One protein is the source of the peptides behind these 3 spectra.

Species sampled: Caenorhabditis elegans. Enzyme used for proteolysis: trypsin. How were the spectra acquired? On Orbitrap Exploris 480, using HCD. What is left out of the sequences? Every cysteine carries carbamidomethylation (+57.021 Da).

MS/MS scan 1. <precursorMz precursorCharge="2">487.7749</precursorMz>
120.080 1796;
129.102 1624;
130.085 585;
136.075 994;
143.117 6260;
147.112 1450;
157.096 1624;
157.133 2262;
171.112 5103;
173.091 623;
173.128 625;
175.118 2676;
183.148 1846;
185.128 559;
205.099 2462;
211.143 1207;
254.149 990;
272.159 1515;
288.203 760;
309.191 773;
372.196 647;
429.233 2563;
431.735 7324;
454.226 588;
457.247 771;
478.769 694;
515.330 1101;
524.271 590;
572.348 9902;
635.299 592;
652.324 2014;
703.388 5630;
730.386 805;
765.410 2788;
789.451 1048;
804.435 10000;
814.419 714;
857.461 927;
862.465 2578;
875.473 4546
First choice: VATMGNILR, confident
Annotation: 804.435 -> y7, 572.348 -> y5, 143.117 -> a2, 703.388 -> y6, 171.112 -> b2, 875.473 -> y8, 175.118 -> y1, 429.233 -> y8-H2O^2+, 272.159 -> b3, 515.330 -> y4, 254.149 -> b3-H2O, 857.461 -> y8-H2O, 288.203 -> y2, 478.769 -> precursor-H2O^2+, 173.091 -> internal AT

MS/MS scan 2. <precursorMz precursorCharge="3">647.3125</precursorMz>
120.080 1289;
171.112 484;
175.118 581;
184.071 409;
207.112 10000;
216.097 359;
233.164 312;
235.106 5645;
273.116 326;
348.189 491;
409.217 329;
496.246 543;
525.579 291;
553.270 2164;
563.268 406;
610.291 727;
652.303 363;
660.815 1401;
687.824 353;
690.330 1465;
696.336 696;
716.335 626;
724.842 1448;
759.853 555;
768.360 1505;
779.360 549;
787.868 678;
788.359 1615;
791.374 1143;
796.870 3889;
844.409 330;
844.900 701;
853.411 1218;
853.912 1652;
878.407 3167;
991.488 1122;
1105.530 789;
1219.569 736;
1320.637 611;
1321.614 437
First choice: SFLGSGATNNLSTHGSSFR, confident
Annotation: 207.112 -> a2, 235.106 -> b2, 796.870 -> y16^2+, 878.407 -> y8, 553.270 -> y5, 853.912 -> y17^2+ isotope, 788.359 -> y16-NH3^2+, 768.360 -> y15^2+, 690.330 -> y6, 724.842 -> y14^2+, 660.815 -> y12^2+, 120.080 -> imm. F, 853.411 -> y17^2+, 791.374 -> y7, 991.488 -> y9, 1105.530 -> y10, 1219.569 -> y11, 610.291 -> y11^2+, 844.900 -> y17-NH3^2+, 696.336 -> y13^2+, 787.868 -> y16-H2O^2+, 716.335 -> y14-NH3^2+, 175.118 -> y1, 759.853 -> y15-NH3^2+, 496.246 -> y4, 348.189 -> b3, 171.112 -> internal LG, 652.303 -> y12-NH3^2+, 216.097 -> internal TN, 687.824 -> y13-NH3^2+, 844.409 -> y17-H2O^2+, 409.217 -> y3, 273.116 -> internal GSGA

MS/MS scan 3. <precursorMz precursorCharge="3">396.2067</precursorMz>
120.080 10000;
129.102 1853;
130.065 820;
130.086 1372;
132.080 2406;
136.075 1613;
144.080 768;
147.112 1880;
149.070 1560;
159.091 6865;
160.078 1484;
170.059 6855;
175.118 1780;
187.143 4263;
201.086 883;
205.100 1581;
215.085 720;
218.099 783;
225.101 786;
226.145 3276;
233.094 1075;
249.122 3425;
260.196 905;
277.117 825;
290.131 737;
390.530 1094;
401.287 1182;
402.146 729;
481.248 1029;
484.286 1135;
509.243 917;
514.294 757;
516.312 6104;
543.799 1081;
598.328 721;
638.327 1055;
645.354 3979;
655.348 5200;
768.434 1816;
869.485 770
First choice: WMTLGNSHIK, confident
Annotation: 159.091 -> imm. W, 655.348 -> y6, 147.112 -> y1, 129.102 -> y1-H2O, 768.434 -> y7, 130.086 -> y1-NH3, 484.286 -> y4, 390.530 -> precursor-NH3^3+, 638.327 -> y6-NH3, 260.196 -> y2, 869.485 -> y8, 290.131 -> a2, 598.328 -> y5

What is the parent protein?
HTH OST-type domain-containing protein (lotr-1, A5Z2T6).

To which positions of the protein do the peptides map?
SFLGSGATNNLSTHGSSFR (135-153), WMTLGNSHIK (509-518), VATMGNILR (553-561).

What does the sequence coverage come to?
4% of the sequence (38 out of 855 residues).